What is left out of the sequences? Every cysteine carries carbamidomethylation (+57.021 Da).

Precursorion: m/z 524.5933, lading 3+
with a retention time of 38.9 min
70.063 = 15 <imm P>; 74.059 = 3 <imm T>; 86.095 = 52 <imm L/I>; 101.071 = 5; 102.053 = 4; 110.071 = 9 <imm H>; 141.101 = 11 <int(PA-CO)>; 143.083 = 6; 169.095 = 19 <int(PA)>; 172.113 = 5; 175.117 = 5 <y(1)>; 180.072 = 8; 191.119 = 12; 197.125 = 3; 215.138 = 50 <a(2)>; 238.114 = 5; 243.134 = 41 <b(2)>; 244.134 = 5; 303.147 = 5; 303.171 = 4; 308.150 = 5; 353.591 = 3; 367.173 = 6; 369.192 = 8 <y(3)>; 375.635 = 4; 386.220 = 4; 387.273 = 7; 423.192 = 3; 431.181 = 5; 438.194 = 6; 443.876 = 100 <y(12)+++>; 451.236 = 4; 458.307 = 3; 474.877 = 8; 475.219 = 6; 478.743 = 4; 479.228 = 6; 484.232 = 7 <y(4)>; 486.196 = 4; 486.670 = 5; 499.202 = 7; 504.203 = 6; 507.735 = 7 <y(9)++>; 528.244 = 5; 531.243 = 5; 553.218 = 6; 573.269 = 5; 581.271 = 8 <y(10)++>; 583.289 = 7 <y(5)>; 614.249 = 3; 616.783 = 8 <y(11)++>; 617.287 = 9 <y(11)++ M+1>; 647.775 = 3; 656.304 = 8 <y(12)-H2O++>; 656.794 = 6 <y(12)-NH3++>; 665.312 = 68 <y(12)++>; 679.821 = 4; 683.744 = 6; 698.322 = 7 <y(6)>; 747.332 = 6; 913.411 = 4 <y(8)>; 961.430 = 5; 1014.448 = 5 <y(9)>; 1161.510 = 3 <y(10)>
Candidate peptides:
  IEPAFTNTDVDHGR (90%)
Molecular formula: C67H102N20O24
Theoretical neutral mass: 1570.7376 Da
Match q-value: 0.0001
Protein: Electron transfer flavoprotein (fixC, I3R4M1)
Position in protein: 66-79
Taxon: Haloferax mediterranei
Order not fixed by the main ion series: I1-E2, N7-T8, H12-G13

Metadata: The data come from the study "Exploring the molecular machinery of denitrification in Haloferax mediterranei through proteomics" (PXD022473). The biological material was derived from Haloferax mediterranei ATCC 33500. The sample: strain: R-4 (ATCC 33500); material: membrane fraction (detergent micelles); genotype: wild type; treatment: anaerobic with 50 mM nitrate (denitrifying); time: 6 days anaerobic incubation; medium: 20% salt water with 0.5% yeast extract; extract: Triton X-100 solubilised membrane proteins; method: reversed-phase peptide LC, positive ESI QTOF, Auto MS/MS. enzyme=trypsin. Fragmentation technique: CID.